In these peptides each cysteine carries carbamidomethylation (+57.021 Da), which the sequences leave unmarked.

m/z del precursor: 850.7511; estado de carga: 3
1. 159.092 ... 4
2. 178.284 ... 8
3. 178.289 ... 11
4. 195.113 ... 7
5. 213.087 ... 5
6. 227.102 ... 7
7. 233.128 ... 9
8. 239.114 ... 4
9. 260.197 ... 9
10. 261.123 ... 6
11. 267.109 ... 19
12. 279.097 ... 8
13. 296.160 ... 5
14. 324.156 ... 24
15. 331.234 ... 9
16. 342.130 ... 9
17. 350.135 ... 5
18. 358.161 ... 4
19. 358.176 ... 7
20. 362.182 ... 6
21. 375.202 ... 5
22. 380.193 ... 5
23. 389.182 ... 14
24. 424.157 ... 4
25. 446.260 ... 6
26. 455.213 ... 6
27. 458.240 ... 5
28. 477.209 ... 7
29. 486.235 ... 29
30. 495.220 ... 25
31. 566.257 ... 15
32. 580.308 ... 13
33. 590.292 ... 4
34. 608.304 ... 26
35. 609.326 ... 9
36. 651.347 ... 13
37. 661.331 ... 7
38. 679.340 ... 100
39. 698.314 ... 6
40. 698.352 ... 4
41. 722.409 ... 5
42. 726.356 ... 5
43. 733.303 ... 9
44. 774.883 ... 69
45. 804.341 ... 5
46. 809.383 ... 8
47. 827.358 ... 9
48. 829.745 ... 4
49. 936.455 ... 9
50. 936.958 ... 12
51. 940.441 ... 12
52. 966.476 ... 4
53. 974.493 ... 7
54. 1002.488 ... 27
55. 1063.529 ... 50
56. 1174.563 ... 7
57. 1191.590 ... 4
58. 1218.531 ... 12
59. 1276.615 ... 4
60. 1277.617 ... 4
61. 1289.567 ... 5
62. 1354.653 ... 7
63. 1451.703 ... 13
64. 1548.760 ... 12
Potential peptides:
- HELDIAPPEPPYQPDEIYDALK	high, 99%
Modified residues: none; Chemical formula: C117H172N26O38; Precursor mass error: -0.4 ppm; Matched intensity: 85%; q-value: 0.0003; Measured neutral mass: 2549.231 Da; Stretches of unproven order: H1-E2, P7-E9, D15-E16, L21-K22
Ions assigned:
1. 159.092 ... 4 [?]
2. 178.284 ... 8 [?]
3. 178.289 ... 11 [?]
4. 195.113 ... 7 [internal PP]
5. 213.087 ... 5 [internal PD]
6. 227.102 ... 7 [internal PE]
7. 233.128 ... 9 [internal PY-CO]
8. 239.114 ... 4 [a2]
9. 260.197 ... 9 [y2]
10. 261.123 ... 6 [internal PY]
11. 267.109 ... 19 [b2]
12. 279.097 ... 8 [internal YD]
13. 296.160 ... 5 [y5-H2O++]
14. 324.156 ... 24 [internal PPE]
15. 331.234 ... 9 [y3]
16. 342.130 ... 9 [internal PDE]
17. 350.135 ... 5 [internal YDA]
18. 358.161 ... 4 [internal ELD]
19. 358.176 ... 7 [internal PPY]
20. 362.182 ... 6 [b3-H2O]
21. 375.202 ... 5 [?]
22. 380.193 ... 5 [b3]
23. 389.182 ... 14 [internal PYQ]
24. 424.157 ... 4 [?]
25. 446.260 ... 6 [y4]
26. 455.213 ... 6 [internal PDEI]
27. 458.240 ... 5 [?]
28. 477.209 ... 7 [b4-H2O]
29. 486.235 ... 29 [internal PPYQ]
30. 495.220 ... 25 [b4]
31. 566.257 ... 15 [?]
32. 580.308 ... 13 [a5]
33. 590.292 ... 4 [b5-H2O]
34. 608.304 ... 26 [b5]
35. 609.326 ... 9 [y5]
36. 651.347 ... 13 [a6]
37. 661.331 ... 7 [b6-H2O]
38. 679.340 ... 100 [b6]
39. 698.314 ... 6 [internal PPYQPD]
40. 698.352 ... 4 [?]
41. 722.409 ... 5 [y6]
42. 726.356 ... 5 [y12++]
43. 733.303 ... 9 [internal PDEIYD]
44. 774.883 ... 69 [y13++]
45. 804.341 ... 5 [?]
46. 809.383 ... 8 [?]
47. 827.358 ... 9 [?]
48. 829.745 ... 4 [?]
49. 936.455 ... 9 [y16++]
50. 936.958 ... 12 [y16++ 13C]
51. 940.441 ... 12 [?]
52. 966.476 ... 4 [y8]
53. 974.493 ... 7 [a9]
54. 1002.488 ... 27 [b9]
55. 1063.529 ... 50 [y9]
56. 1174.563 ... 7 [y10-NH3]
57. 1191.590 ... 4 [y10]
58. 1218.531 ... 12 [?]
59. 1276.615 ... 4 [?]
60. 1277.617 ... 4 [?]
61. 1289.567 ... 5 [?]
62. 1354.653 ... 7 [y11]
63. 1451.703 ... 13 [y12]
64. 1548.760 ... 12 [y13]

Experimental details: Taxon: Escherichia coli. The sample: run type: fraction series; strain: K12; material: affinity pull-down eluate from cell lysate; genotype: SPA-tagged yacL; treatment: anti-FLAG pull-down, bait YacL; extract: sulfo-SDA crosslinked tryptic peptides, peptide size exclusion fraction; fraction: SEC fraction 07. The digestion used trypsin. Data were collected on Orbitrap Fusion Lumos.